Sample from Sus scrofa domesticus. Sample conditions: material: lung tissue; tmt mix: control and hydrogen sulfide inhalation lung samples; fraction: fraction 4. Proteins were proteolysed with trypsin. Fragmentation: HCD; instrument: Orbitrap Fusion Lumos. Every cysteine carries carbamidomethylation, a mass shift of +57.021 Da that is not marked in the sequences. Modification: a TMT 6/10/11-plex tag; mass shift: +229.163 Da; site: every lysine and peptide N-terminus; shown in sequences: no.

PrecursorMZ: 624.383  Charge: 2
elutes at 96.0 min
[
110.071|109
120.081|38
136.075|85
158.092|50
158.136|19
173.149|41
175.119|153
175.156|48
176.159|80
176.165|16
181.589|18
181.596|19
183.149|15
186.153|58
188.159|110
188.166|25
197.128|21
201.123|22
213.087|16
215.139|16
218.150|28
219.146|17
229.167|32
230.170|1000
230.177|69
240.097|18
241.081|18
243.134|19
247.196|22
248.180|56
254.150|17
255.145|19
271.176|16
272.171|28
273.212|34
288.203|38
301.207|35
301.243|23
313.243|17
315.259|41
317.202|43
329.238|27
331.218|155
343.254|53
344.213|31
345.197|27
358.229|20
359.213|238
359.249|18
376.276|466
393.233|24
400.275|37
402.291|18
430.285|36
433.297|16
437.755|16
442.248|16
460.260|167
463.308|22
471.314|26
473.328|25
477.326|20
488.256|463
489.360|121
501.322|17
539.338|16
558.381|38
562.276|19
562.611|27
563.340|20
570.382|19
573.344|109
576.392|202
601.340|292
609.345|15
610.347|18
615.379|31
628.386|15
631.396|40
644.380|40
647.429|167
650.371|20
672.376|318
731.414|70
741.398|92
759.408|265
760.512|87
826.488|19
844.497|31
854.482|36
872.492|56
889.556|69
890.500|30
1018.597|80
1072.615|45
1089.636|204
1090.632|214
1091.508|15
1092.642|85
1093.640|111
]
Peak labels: [(201.123, "int. SL"), (215.139, "int. EL-CO"), (230.170, "cleaved tag"), (243.134, "int. EL"), (331.218, "a1"), (359.213, "b1"), (359.249, "y1-NH3"), (376.276, "y1"), (460.260, "a2"), (488.256, "b2"), (489.360, "y2"), (558.381, "y3-H2O"), (573.344, "a3"), (576.392, "y3"), (601.340, "b3"), (615.379, "p-H2O^2+"), (644.380, "a4"), (647.429, "y4"), (672.376, "b4"), (731.414, "a5"), (741.398, "b5-H2O"), (759.408, "b5"), (760.512, "y5"), (844.497, "a6"), (854.482, "b6-H2O"), (872.492, "b6"), (889.556, "y6")]
Call: EELASLK
Certainty: moderate, 80%
Could also be: EEIASLK (very low, 10%); EELASIK (very low, 10%)
The sequence fits with Ile and with Leu.